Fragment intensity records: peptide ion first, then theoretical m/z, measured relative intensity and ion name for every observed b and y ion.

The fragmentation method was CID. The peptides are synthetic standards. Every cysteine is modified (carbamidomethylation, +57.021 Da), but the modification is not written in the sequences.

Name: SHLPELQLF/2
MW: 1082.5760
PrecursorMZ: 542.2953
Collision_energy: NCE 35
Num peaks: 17
166.09 65 y1
225.10 7 b2
279.17 201 y2
338.18 27 b3
339.18 12 b6^2+
403.21 123 b7^2+
407.23 46 y3
435.24 1 b4
459.76 999 b8^2+
520.31 34 y4
564.28 43 b5
649.36 3 y5
677.36 91 b6
746.41 25 y6
805.42 413 b7
859.49 5 y7
918.50 244 b8

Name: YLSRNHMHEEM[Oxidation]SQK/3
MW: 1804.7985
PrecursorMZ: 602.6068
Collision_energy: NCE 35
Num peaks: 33
275.17 16 y2
277.15 52 b2
319.64 11 y5^2+
362.20 68 y3
364.19 31 b3
384.17 9 y6^2+
386.20 315 b6^2+
451.72 314 b7^2+
452.70 741 y7^2+
509.24 114 y4
518.22 472 y8^2+
520.25 527 b8^2+
520.29 527 b4
584.77 703 b9^2+
586.74 315 y9^2+
634.33 86 b5
638.28 115 y5
643.77 53 y10^2+
649.29 275 b10^2+
721.82 18 y11^2+
722.81 362 b11^2+
765.33 985 y12^2+
766.32 464 b12^2+
767.32 418 y6
771.39 561 b6
821.87 586 y13^2+
830.35 999 b13^2+
902.43 509 b7
904.38 460 y7
1035.42 91 y8
1039.49 22 b8
1168.53 11 b9
1297.57 4 b10

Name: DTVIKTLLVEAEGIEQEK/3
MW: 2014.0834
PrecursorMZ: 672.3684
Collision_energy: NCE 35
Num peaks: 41
202.61 3 y3^2+
217.08 56 b2
267.13 33 y4^2+
276.16 122 y2
279.17 50 b5^2+
316.15 100 b3
352.18 33 y6^2+
386.23 165 b7^2+
404.21 165 y3
429.23 179 b4
452.22 151 y8^2+
492.31 151 b9^2+
533.26 451 y4
557.33 383 b5
566.28 220 y10^2+
592.35 544 b11^2+
622.82 159 y11^2+
646.34 506 y5
658.38 613 b6
679.36 18 y12^2+
685.38 200 b13^2+
703.36 999 y6
741.92 286 b14^2+
771.46 189 b7
806.45 269 b15^2+
832.40 311 y7
850.48 327 y15^2+
870.47 238 b16^2+
884.55 325 b8
900.01 324 y16^2+
903.44 500 y8
935.00 88 b17^2+
950.54 30 y17^2+
983.61 313 b9
1032.48 126 y9
1112.66 76 b10
1131.55 25 y10
1183.69 6 b11
1312.74 6 b12
1369.76 6 b13
1586.86 4 y14

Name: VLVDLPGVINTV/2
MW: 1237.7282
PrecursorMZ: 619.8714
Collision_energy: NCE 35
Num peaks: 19
213.16 61 b2
219.13 53 y2
312.23 56 b3
333.18 103 y3
427.26 99 b4
446.26 367 y4
540.34 826 b5
545.33 88 y5
602.35 577 y6
637.39 67 b6
694.41 6 b7
699.40 999 y7
793.48 649 b8
812.49 44 y8
906.57 264 b9
927.51 100 y9
1020.61 81 b10
1026.58 31 y10
1121.66 35 b11

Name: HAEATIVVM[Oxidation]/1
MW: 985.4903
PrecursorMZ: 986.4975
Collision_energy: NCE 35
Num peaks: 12
338.15 24 b3
364.19 15 y3
409.18 41 b4
477.27 6 y4
510.23 63 b5
578.32 18 y5
623.31 343 b6
649.36 28 y6
722.38 742 b7
778.40 37 y7
821.45 999 b8
849.44 22 y8